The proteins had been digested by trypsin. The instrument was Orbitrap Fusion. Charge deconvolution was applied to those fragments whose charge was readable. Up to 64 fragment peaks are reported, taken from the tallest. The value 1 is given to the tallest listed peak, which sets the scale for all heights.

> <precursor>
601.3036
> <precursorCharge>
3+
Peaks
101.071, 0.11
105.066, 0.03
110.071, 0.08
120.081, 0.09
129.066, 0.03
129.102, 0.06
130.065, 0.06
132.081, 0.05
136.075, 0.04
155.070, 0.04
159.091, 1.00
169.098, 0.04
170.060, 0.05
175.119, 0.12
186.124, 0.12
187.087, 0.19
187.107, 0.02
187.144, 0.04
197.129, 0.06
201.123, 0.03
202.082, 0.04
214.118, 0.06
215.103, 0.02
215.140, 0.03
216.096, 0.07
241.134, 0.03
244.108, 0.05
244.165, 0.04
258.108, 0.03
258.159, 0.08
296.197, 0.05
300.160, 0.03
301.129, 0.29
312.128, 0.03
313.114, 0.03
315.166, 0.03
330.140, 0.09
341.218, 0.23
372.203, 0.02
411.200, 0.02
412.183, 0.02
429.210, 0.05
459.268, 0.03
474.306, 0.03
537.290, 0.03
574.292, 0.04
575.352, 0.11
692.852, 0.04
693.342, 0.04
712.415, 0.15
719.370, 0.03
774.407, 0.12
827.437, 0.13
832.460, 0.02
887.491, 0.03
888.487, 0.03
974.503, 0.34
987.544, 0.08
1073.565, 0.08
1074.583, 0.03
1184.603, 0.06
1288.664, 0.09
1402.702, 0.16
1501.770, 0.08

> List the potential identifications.
GGWVNSQVFDHTSVIR [very high]

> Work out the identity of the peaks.
Q immonium 101.071
H immonium 110.071
F immonium 120.081
W immonium 159.091
int. SV-H2O 169.098
y1 175.119
int. VN-CO 186.124
int. SV 187.107
int. NS 202.082
int. VN 214.118
int. SQ 216.096
int. GW 244.108
b3 301.129
int. NSQ-H2O 312.128
int. SQV 315.166
int. NSQ 330.140
int. VNSQ 429.210
y4 474.306
y9^2 537.290
y5 575.352
y12-H2O^2 692.852
y12-NH3^2 693.342
y6 712.415
y7 827.437
y8 974.503
y9 1073.565
y10-NH3 1184.603
y11 1288.664
y12 1402.702
y13 1501.770

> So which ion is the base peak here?
At m/z 159.091: W immonium, corresponding to the immonium ion of tryptophan.

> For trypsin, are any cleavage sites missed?
No missed sites.